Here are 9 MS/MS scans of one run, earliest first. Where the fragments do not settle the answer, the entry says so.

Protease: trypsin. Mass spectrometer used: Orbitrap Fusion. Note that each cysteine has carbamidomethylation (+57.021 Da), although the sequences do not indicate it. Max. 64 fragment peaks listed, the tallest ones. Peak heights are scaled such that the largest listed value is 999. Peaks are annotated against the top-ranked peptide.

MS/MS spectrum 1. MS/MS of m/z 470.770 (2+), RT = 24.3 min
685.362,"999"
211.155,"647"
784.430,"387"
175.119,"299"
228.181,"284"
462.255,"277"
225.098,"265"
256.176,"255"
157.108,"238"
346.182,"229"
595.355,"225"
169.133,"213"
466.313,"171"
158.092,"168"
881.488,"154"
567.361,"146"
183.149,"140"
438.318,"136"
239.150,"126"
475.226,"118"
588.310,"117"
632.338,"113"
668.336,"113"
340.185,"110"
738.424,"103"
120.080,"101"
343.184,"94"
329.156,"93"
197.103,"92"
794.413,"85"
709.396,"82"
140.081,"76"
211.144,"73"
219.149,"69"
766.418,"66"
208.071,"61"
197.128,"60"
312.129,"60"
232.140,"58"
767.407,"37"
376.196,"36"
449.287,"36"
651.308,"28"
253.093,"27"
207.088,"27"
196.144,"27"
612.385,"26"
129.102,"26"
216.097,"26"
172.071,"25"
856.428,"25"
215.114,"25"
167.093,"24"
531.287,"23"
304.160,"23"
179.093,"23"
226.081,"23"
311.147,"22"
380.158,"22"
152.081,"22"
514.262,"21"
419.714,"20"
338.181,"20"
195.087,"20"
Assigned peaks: 157.108 is y1-H2O; 158.092 is y1-NH3; 175.119 is y1; 215.114 is y2-NH3; 228.181 is a2; 232.140 is y2; 239.150 is b2-NH3; 256.176 is b2; 343.184 is y7 2+; 462.255 is precursor-NH3 2+; 668.336 is y7-NH3; 685.362 is y7; 709.396 is b7; 738.424 is a8; 766.418 is b8; 767.407 is y8-NH3; 784.430 is y8
Best match: RVDGPALGR 40% / none of these 60%
Precursor neutral mass: 939.525 Da

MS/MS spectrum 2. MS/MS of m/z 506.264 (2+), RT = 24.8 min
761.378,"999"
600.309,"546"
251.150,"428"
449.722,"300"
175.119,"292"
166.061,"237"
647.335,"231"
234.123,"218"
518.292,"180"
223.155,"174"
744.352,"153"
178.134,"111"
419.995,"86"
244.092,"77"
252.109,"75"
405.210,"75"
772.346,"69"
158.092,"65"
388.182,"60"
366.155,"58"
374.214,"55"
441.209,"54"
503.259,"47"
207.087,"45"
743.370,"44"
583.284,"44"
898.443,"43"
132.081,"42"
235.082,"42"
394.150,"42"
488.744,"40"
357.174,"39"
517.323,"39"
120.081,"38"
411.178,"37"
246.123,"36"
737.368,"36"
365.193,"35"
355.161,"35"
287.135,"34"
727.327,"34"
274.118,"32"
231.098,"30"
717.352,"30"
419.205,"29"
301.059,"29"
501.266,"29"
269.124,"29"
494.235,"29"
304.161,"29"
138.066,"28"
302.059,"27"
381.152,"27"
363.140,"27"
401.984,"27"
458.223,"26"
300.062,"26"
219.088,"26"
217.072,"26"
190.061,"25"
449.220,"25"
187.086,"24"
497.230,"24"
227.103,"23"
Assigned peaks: 158.092 is y1-NH3; 175.119 is y1; 223.155 is a2; 231.098 is int. TE; 244.092 is int. NE; 251.150 is b2; 252.109 is int. HN; 287.135 is y2-NH3; 304.161 is y2; 357.174 is int. NEL; 363.140 is int. HNE-H2O; 365.193 is b3; 381.152 is int. HNE; 388.182 is y3-NH3; 405.210 is y3; 419.205 is b7 2+; 441.209 is y7-NH3 2+; 449.722 is y7 2+; 458.223 is int. NELT; 494.235 is b4; 501.266 is y4-NH3; 518.292 is y4; 647.335 is y5; 743.370 is y6-H2O; 744.352 is y6-NH3; 761.378 is y6; 898.443 is y7
Best match: LHNELTER 98%
Mods: none | Precursor neutral mass: 1010.513 Da | Residues the ladder does not order: none

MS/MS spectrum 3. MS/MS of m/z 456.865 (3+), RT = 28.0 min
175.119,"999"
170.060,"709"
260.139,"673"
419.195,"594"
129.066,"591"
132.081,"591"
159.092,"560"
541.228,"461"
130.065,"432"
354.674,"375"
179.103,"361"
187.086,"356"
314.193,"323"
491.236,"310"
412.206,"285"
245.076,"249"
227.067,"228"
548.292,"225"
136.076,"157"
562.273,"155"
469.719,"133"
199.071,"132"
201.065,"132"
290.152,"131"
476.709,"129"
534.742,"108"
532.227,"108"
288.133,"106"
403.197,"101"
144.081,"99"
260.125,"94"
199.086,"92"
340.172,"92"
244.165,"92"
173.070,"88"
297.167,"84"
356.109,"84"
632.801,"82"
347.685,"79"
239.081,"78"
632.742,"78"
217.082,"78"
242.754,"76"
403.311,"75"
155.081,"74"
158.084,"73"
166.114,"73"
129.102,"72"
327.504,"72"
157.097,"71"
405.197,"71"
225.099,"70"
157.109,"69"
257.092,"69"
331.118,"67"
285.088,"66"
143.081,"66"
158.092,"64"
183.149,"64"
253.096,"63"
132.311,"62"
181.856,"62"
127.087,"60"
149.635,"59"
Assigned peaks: none
Best match: unassigned
Precursor neutral mass: 1367.573 Da

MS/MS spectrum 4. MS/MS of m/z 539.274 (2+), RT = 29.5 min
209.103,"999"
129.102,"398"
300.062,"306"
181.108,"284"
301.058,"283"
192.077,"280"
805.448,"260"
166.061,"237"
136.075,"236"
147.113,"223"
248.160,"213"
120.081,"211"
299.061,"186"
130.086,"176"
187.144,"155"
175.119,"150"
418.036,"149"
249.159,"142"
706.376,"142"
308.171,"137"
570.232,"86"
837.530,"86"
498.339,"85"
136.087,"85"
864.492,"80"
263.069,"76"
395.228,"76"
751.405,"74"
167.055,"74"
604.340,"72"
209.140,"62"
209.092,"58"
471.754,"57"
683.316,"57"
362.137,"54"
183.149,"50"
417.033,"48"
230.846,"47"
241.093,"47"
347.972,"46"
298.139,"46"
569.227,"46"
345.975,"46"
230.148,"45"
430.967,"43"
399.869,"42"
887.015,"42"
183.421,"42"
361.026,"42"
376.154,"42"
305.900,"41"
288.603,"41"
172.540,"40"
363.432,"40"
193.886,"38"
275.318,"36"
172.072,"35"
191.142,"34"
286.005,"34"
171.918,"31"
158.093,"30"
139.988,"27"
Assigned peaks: 120.081 is immonium F; 129.102 is y1-H2O; 130.086 is y1-NH3; 147.113 is y1; 181.108 is a2; 209.103 is b2; 230.148 is y2-H2O; 248.160 is y2; 308.171 is b3; 362.137 is int. VDM[Oxidation]; 376.154 is int. DM[Oxidation]L; 395.228 is y3; 570.232 is b5; 683.316 is b6; 706.376 is y6-CH4SO; 805.448 is y7-CH4SO
Best match: AHVDM[Oxidation]LFTK 90%
Mods: oxidation on M5 | Precursor neutral mass: 1076.533 Da | Residues the ladder does not order: A1-H2, D4-M5

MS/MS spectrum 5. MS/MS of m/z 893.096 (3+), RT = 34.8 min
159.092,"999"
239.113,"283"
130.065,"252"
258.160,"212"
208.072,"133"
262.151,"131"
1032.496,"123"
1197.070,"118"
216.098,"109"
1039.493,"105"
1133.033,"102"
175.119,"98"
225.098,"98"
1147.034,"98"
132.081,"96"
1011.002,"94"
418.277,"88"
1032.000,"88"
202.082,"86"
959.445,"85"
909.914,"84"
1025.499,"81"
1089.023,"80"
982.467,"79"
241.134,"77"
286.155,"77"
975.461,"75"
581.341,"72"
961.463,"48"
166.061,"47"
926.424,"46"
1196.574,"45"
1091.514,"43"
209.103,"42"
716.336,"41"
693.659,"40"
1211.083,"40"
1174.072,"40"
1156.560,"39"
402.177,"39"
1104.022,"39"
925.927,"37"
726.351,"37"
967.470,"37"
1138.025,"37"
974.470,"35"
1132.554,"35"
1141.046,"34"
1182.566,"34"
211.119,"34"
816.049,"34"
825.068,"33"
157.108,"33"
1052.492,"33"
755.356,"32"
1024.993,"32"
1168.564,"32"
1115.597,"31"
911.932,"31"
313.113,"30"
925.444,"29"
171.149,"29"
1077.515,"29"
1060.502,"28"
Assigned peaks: none
Best match: not identified
Precursor neutral mass: 2676.266 Da

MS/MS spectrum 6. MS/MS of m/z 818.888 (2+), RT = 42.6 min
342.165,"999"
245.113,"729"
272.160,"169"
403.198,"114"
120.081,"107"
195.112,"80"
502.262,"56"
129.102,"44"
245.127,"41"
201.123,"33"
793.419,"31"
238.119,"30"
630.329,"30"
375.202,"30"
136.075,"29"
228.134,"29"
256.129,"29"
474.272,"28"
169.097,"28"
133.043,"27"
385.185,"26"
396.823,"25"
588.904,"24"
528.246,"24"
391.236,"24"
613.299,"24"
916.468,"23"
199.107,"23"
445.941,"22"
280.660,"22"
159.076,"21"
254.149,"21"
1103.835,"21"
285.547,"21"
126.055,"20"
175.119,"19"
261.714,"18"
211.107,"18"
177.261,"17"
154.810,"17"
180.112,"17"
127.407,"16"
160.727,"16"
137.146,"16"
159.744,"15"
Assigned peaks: none
Best match: no reliable match
Precursor neutral mass: 1635.761 Da

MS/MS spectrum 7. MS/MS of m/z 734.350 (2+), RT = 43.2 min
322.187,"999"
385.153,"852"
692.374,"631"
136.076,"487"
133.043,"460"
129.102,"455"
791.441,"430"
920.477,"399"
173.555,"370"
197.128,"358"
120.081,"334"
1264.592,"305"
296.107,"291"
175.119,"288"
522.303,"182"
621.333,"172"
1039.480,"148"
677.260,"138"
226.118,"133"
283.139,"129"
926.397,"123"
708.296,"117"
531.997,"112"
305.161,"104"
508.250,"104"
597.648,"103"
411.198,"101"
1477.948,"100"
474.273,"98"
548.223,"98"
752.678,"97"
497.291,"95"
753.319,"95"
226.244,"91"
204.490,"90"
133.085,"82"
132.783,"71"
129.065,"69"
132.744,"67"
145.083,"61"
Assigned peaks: 120.081 is immonium F; 175.119 is y1; 305.161 is y2-NH3; 322.187 is y2; 508.250 is y4; 621.333 is y5; 677.260 is b7; 791.441 is y7; 920.477 is y8
Best match: SGTNMGEGLLGEFR 85% / none of these 15%
Mods: none | Precursor neutral mass: 1466.685 Da | Residues the ladder does not order: S1-G6, G8-L9, G11-E12
Further peaks fit a co-eluting peptide: QEPGQQGIVPQLCEDLFSR, charge 3, m/z 734.36; its peaks: 522.303 is y4; 926.397 is y7; 1039.480 is y8; 1264.592 is y10

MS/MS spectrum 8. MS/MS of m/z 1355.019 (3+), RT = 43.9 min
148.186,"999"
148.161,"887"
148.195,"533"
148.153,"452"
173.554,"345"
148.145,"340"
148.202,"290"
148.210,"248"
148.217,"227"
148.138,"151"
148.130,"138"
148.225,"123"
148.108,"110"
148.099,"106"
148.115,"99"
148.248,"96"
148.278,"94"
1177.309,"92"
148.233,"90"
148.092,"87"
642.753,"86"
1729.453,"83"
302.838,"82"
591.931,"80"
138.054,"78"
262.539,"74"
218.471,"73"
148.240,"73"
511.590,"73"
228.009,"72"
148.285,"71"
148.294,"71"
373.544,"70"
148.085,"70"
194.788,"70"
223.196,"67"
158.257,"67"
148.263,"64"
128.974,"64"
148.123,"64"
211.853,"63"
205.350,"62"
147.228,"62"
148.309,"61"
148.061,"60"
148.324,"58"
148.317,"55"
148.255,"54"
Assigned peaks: none
Best match: no peptide assigned
Precursor neutral mass: 4062.035 Da

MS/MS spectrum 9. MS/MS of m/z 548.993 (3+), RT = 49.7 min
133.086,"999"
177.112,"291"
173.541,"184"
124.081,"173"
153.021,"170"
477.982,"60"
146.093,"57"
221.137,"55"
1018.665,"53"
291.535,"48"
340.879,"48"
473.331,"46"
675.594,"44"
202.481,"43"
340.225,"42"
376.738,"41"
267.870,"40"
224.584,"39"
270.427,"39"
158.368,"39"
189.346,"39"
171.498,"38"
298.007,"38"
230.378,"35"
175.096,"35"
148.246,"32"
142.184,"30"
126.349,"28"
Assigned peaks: none
Best match: unassigned
Precursor neutral mass: 1643.957 Da